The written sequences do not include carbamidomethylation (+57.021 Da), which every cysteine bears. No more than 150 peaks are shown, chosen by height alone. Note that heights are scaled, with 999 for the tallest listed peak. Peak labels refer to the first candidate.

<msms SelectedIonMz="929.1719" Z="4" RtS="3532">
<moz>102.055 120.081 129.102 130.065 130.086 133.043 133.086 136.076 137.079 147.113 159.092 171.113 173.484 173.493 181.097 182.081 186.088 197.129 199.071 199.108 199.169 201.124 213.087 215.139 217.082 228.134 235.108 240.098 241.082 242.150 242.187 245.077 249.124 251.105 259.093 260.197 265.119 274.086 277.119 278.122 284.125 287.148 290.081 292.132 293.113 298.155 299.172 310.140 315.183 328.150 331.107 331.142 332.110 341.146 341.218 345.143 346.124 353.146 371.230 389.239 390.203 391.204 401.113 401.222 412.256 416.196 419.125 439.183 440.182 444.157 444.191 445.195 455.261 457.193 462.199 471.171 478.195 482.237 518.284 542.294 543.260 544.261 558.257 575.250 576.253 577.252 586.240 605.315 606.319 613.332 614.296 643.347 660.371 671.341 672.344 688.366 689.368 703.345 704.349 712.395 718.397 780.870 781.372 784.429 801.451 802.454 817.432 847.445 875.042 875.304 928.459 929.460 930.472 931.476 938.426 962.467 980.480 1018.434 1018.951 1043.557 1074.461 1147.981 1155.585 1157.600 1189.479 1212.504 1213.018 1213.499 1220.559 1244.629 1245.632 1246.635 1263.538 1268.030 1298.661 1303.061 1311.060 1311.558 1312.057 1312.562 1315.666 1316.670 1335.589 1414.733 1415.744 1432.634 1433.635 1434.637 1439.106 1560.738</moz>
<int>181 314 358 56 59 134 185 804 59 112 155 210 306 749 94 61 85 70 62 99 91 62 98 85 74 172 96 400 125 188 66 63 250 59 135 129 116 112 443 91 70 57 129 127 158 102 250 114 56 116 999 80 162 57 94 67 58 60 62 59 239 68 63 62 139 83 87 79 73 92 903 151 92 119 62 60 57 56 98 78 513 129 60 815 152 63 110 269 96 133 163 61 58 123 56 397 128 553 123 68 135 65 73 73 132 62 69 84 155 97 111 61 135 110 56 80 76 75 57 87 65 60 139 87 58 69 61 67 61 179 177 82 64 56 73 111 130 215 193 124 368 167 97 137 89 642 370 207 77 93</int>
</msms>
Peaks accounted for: 147.113 y1 +K, 260.197 y2 +L, 389.239 y3 +E, 518.284 y4 +E, 605.315 y5 +S, 718.397 y6 +I, 847.445 y7 +E, 962.467 y8 +D, 1220.559 y10 +EE, 1335.589 y11 +D, 1432.634 y12 +P, 1560.738 y13 +K, 780.870 y13 2+, 938.426 y15 2+ +EW, 1018.434 y16 2+ +C, 1311.060 y21 2+, 277.119 b2 +FE, 390.203 b3 +I, 688.366 b6 +INA, 801.451 b7 +I, 129.102 y1-H2O, 130.086 y1-NH3, 242.187 y2-H2O, 371.230 y3-H2O, 1074.461 y17-NH3 2+, 671.341 b6-NH3, 784.429 b7-NH3, 249.124 a2, 660.371 a6, 299.172 internal INA, 310.140 internal EPT-H2O, 328.150 internal EPT, 341.218 internal IIN, 346.124 internal SEE, 401.113 internal EEC-H2O, 412.256 internal IINA, 419.125 internal EEC, 445.195 internal DEIS, 457.193 internal EPTE, 471.171 internal PDEE, 586.240 internal PTEEE, 102.055 immonium E, 120.081 immonium F, 133.043 immonium C(cam), 136.076 immonium Y, 159.092 immonium W, 137.079 immonium Y isotope, 278.122 b2 isotope, 391.204 b3 isotope, 606.319 y5 isotope, 672.344 b6-NH3 isotope, 689.368 b6 isotope, 781.372 y13 2+ isotope, 802.454 b7 isotope, 1311.558 y21 2+ isotope, 1312.057 y21 2+ 2nd isotope, 1312.562 y21 2+ 3rd isotope, 1433.635 y12 isotope, 1434.637 y12 2nd isotope
Sequence: FEIINAIYEPTEEECEWKPDEEDEISEELK [99%]
Modifications: only the fixed ones; Molecular formula: C163H241N35O62S; Theoretical neutral mass: 3712.6502 Da; Error: +2.2 ppm; Matched intensity: 40%; Cleavages seen: 19 of 29; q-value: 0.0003; Protein: Nucleosome assembly protein 1-like 1 (NAP1L1, P55209); Location: 118-147; Protein's organism: Homo sapiens; Observed mass: 3712.658 Da; Residues whose order the peaks leave open: F1-E2, I4-A6, Y8-E9, P10-E14, E16-W17

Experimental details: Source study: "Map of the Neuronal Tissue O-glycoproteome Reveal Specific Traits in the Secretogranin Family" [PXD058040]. The sample comes from Homo sapiens. The protein sample was treated with trypsin for digestion. Recorded with HCD fragmentation (instrument: Orbitrap Fusion).